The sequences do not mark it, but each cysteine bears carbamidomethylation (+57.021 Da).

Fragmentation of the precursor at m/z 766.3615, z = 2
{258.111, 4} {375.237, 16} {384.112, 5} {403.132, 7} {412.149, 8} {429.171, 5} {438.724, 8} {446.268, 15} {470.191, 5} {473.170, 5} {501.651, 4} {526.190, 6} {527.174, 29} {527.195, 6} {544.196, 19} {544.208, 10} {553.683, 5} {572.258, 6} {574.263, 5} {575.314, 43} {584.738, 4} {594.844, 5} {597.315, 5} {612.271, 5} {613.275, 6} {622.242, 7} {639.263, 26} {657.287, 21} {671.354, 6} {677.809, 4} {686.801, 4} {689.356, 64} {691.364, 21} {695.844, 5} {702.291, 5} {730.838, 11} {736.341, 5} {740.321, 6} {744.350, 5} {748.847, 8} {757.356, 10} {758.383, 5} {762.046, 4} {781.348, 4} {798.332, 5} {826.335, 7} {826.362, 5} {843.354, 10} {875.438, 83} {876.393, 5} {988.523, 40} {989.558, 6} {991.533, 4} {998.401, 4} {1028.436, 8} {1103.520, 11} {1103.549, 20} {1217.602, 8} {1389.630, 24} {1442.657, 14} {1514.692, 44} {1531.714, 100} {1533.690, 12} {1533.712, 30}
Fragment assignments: 258.111 b(3), 375.237 y(3), 412.149 b(5)-NH3, 429.171 b(5), 446.268 y(4), 526.190 b(6)-H2O, 527.174 b(6)-NH3, 544.196 b(6), 575.314 y(5), 639.263 b(7)-H2O, 657.287 b(7), 671.354 y(6)-H2O, 686.801 y(12)-NH3²⁺, 689.356 y(6), 730.838 y(13)²⁺, 757.356 p-H2O²⁺, 826.335 b(8)-NH3, 843.354 b(8), 875.438 y(7), 988.523 y(8), 1103.549 y(9), 1217.602 y(10), 1389.630 y(12), 1442.657 y(13)-H2O, 1531.714 p
Possible peptides:
#1 AAN(+0.98)GNDLWNEALSR	98%
Modified residues: deamidation on N3 | Monoisotopic mass: 1530.7063 Da | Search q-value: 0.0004 | Measured neutral mass: 1530.708 Da

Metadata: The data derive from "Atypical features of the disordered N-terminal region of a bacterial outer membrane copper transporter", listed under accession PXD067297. The sample was taken from Caulobacter vibrioides NA1000. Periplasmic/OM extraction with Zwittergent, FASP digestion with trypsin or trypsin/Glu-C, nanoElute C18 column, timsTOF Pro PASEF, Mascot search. Conditions of this sample: strain: NA1000; medium: PYE. The proteins were cleaved with trypsin. What were the spectra measured on? timsTOF Pro.